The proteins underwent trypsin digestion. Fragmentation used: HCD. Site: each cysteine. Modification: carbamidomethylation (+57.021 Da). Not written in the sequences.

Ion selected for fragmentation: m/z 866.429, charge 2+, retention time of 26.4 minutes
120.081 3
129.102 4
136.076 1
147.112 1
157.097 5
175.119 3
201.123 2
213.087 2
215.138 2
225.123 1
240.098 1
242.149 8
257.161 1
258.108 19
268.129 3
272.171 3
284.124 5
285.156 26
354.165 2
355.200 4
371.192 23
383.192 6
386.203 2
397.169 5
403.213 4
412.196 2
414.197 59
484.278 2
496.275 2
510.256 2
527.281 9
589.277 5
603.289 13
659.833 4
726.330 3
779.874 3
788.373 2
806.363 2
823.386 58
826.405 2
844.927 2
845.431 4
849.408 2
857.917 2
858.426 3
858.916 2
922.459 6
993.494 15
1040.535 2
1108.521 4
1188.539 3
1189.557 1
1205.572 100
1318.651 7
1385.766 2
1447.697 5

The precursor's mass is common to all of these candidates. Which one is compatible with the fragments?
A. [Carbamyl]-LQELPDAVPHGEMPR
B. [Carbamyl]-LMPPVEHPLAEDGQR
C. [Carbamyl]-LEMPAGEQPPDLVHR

A fits best.

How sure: 99%
Matched peaks:
- y_1, 175.119
- y_2, 272.171
- y_3, 403.213
- y_5, 589.277
- y_6, 726.330
- y_7, 823.386
- y_7^2+, 412.196
- y_8, 922.459
- y_9, 993.494
- y_10, 1108.521
- y_11, 1205.572
- y_11^2+, 603.289
- y_12, 1318.651
- y_12^2+, 659.833
- y_13, 1447.697
- b_1, 157.097
- b_2, 285.156
- b_3, 414.197
- b_4, 527.281
- y_7-17, 806.363
- y_11-17, 1188.539
- y_14-17^2+, 779.874
- b_2-17, 268.129
- b_3-17, 397.169
- b_4-17, 510.256
- a_1, 129.102
- a_2, 257.161
- a_3, 386.203
- precursor-17^2+, 857.917
- int. PD, 213.087
- int. QE-18, 240.098
- int. QE, 258.108
- int. PDA, 284.124
- int. QEL, 371.192
- int. PDAV, 383.192
- precursor-17^2+ 13C, 858.426